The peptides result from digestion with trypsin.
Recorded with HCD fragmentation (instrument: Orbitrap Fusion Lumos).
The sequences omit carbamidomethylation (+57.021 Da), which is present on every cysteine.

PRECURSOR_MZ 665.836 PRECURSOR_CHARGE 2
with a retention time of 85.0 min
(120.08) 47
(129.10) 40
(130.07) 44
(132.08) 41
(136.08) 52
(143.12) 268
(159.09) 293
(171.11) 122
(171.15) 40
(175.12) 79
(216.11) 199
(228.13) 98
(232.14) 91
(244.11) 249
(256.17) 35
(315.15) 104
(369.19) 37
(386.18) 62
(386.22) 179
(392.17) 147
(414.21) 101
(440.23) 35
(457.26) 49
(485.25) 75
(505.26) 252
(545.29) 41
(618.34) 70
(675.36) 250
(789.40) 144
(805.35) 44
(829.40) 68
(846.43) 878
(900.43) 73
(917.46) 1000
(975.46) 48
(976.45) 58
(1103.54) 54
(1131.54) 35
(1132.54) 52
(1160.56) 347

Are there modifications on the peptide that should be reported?
No.

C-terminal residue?
R, that is, arginine.

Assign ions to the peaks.
mz,ion
175.12,y1 +R
232.14,y2 +G
392.17,y3 +C
505.26,y4 +L
618.34,y5 +I
675.36,y6 +G
789.40,y7 +N
846.43,y8 +G
917.46,y9 +A
1103.54,y10 +W
1160.56,y11 +G
171.11,b2 +AV
228.13,b3 +G
414.21,b4 +W
485.25,b5 +A
829.40,y8-NH3
900.43,y9-NH3
143.12,a2
386.22,a4
457.26,a5
216.11,int(GW-CO)
244.11,int(GW)
315.15,int(GWA)
159.09,W immonium

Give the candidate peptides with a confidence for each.
AVGWAGNGILCGR (confidence 0.99)

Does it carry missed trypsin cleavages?
Zero.

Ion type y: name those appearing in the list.
y1, y2, y3, y4, y5, y6, y7, y8, y9, y10 and y11.

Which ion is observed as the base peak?
Ion y9 is the peak at m/z 917.46: the last 9 residues (AGNGILCGR), charge 1+.

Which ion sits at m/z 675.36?
It is y6 at m/z 675.36: the last 6 residues (GILCGR), charge 1+.